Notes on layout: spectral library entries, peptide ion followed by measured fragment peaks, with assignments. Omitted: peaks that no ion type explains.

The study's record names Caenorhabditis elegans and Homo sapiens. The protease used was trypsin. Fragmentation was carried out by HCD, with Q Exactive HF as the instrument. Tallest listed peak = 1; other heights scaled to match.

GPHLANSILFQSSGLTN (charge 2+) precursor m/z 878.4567
ion 133.061: 0.362 = y1,
ion 171.113: 0.120 = internal-GL,
ion 187.145: 0.141 = internal-LT-CO,
ion 201.123: 0.210 = internal-SI,
ion 215.139: 0.155 = internal-LT,
ion 216.098: 0.291 = y2-H2O,
ion 217.081: 0.343 = y2-NH3,
ion 233.165: 0.257 = internal-LF-CO,
ion 234.108: 1.000 = y2,
ion 258.144: 0.136 = internal-SGL,
ion 261.160: 0.149 = internal-LF,
ion 274.129: 0.114 = b3-H2O,
ion 276.134: 0.330 = internal-FQ,
ion 292.138: 0.125 = b3,
ion 386.202: 0.177 = y4-H2O,
ion 389.215: 0.125 = internal-LFQ,
ion 405.222: 0.133 = b4,
ion 476.258: 0.194 = b5,
ion 560.273: 0.123 = y6-H2O,
ion 677.336: 0.184 = b7,
ion 772.410: 0.223 = b8-H2O,
ion 790.424: 0.277 = b8,
ion 903.510: 0.477 = b9,
ion 1050.580: 0.445 = b10,
ion 1178.626: 0.214 = b11,
ion 1409.709: 0.115 = b14
Est. probability: 99%